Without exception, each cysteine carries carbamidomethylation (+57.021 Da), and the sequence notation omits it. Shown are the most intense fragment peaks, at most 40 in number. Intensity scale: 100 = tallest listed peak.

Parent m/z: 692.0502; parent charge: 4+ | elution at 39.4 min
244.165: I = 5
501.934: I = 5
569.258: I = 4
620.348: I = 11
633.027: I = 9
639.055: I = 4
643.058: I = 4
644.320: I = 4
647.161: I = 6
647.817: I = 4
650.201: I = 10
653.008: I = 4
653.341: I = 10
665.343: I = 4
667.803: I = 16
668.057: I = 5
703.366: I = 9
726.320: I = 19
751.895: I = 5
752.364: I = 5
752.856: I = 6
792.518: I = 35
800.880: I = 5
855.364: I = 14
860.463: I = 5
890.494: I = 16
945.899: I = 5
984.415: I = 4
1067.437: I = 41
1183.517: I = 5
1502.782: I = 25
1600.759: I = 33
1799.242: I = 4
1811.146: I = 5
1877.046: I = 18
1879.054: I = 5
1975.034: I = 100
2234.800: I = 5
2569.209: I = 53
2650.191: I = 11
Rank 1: YRYQDEET(ph)PPLEHS(ph)PAHLAHSK
Chance of being right: 0.80
Competing matches: YRYQDEET(ph)PPLEHSPAHLAHS(ph)K - 0.10
Peak annotations for the first candidate:
703.366 y13-H3PO4 2+
726.320 b5
751.895 y14-H3PO4 2+
752.364 y13 2+
800.880 y14 2+
855.364 b6
860.463 y8
984.415 b7
1067.437 b8-H3PO4
1502.782 y14-H3PO4
1600.759 y14

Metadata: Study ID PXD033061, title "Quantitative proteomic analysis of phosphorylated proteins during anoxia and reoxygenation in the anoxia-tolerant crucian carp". Organism(s): Carassius carassius. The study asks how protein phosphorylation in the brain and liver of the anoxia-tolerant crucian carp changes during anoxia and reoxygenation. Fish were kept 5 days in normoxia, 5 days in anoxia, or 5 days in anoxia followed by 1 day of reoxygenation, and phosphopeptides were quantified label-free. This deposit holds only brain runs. Enzymatic digestion was performed using trypsin. The peptides were measured on Q Exactive.